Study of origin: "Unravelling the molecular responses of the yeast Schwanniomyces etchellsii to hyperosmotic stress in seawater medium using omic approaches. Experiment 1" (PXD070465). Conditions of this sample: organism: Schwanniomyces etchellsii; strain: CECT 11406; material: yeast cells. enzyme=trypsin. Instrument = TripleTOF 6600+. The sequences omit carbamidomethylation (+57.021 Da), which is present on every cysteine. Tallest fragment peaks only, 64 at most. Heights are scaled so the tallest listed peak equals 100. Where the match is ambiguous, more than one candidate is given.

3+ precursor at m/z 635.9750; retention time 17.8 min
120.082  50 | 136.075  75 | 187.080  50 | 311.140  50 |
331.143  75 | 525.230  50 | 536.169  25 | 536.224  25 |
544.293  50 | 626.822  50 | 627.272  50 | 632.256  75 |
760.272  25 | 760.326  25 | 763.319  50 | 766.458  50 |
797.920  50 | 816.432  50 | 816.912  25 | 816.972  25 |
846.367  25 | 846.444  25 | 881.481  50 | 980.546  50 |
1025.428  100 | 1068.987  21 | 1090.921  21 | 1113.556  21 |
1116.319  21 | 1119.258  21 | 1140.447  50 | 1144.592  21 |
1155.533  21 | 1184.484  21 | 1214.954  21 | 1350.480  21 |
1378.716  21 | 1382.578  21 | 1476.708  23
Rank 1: CDDKIMYVDYKNITK (confidence 90%)
Modified residues: only the fixed ones
Formula: C83H132N20O27S2
Precursor error: +1.0 ppm
Intensity explained: 32%
Cleavages seen: 5 of 14
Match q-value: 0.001
Fragment assignments: [(136.075, "Imm-Y"), (544.293, "y_13^3"), (763.319, "b_6"), (766.458, "y_6"), (881.481, "y_7"), (980.546, "y_8"), (1025.428, "b_8"), (1140.447, "b_9")]